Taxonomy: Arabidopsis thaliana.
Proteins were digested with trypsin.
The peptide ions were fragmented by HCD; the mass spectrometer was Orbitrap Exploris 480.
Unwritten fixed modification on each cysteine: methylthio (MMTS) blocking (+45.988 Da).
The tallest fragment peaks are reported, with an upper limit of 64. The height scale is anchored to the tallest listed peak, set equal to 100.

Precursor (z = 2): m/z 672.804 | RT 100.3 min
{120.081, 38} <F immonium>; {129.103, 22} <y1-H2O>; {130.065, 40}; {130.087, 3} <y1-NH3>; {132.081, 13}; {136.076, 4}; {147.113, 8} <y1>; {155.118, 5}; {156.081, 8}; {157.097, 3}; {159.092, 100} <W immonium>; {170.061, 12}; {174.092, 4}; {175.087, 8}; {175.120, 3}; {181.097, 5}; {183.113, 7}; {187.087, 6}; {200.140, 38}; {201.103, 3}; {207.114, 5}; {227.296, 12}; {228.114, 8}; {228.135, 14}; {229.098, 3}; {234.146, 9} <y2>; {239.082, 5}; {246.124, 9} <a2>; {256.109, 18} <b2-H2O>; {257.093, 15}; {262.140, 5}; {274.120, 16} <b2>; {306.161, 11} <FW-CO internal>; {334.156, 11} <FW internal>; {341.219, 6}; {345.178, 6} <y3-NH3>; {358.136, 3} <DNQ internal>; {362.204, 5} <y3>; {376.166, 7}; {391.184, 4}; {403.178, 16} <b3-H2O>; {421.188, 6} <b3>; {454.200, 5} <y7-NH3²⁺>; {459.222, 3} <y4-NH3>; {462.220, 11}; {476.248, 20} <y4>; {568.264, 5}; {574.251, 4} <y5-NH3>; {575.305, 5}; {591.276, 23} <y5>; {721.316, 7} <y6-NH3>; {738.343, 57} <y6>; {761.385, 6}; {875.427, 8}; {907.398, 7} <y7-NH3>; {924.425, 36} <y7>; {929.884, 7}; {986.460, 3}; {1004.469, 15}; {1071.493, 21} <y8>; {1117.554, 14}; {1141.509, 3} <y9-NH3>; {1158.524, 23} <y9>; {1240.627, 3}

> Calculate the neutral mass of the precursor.
The calculation (m/z − 1.00728) × 2 returns 1343.593 Da.

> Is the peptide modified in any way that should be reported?
No, nothing to report.

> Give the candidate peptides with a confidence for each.
WSFWFDNQSK
P(correct): 99%
Also possible: none

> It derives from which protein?
Eukaryotic translation initiation factor isoform 4E (EIF(ISO)4E, O04663), residues 32 to 41.

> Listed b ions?
b2 and b3.